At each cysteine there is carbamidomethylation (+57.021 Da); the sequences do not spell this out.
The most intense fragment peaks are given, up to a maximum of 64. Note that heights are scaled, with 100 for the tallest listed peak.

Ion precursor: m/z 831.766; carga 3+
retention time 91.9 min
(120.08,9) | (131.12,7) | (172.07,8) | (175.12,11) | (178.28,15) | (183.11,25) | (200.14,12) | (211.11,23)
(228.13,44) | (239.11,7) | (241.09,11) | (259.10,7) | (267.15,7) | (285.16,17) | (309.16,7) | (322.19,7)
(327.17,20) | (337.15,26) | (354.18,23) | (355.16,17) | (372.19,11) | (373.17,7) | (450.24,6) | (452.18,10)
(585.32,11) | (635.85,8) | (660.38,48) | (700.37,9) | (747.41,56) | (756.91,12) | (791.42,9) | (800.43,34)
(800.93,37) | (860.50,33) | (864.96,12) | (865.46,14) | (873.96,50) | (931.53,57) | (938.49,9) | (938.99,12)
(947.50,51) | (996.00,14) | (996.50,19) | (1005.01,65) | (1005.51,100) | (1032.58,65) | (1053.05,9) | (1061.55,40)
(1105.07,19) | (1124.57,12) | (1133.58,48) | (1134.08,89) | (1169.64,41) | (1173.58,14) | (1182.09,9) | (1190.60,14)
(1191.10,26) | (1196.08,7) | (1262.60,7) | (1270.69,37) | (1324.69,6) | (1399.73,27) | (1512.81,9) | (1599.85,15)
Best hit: LNGSLDFFSLETHTALSPLQFR
Posterior probability: 0.99
Other contenders: none found
PTMs: none; Intensity explained: 89%; Bonds covered: 19 of 21; Observed mass: 2492.276 Da; Residues whose order the peaks leave open: P18-Q20
Explained peaks:
y1 +R 175.12
y2 +F 322.19
y5 +PLQ 660.38
y6 +S 747.41
y7 +L 860.50
y8 +A 931.53
y9 +T 1032.58
y10 +H 1169.64
y10(2+) 585.32
y11 +T 1270.69
y11(2+) 635.85
y12 +E 1399.73
y12(2+) 700.37
y13 +L 1512.81
y13(2+) 756.91
y14 +S 1599.85
y14(2+) 800.43
y15(2+) +F 873.96
y16(2+) +F 947.50
y17(2+) +D 1005.01
y18(2+) +L 1061.55
y19(2+) +S 1105.07
y20(2+) +G 1133.58
y21(2+) +N 1190.60
b2 +LN 228.13
b3 +G 285.16
b4 +S 372.19
y14-H2O(2+) 791.42
y15-H2O(2+) 864.96
y15-NH3(2+) 865.46
y16-H2O(2+) 938.49
y16-NH3(2+) 938.99
y17-H2O(2+) 996.00
y17-NH3(2+) 996.50
y20-H2O(2+) 1124.57
y21-NH3(2+) 1182.09
b2-NH3 211.11
b3-H2O 267.15
b4-H2O 354.18
b4-NH3 355.16
a2 200.14
int(NG) 172.07
int(TH) 239.11
int(NGS-H2O) 241.09
int(NGS) 259.10
int(GSLD) 373.17
F immonium 120.08
y14(2+) M+1 800.93
y17(2+) M+1 1005.51
y20(2+) M+1 1134.08
y21(2+) M+1 1191.10

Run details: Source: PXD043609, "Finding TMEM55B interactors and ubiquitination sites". Derived from Homo sapiens. Conditions of this sample: strain: U2OS; material: cells; genotype: overexpression of TMEM55B-GFP; extract: GFP immunoprecipitation, gel bands. The proteins underwent trypsin digestion. Tandem mass spectra were obtained on Orbitrap Fusion Lumos by means of HCD fragmentation.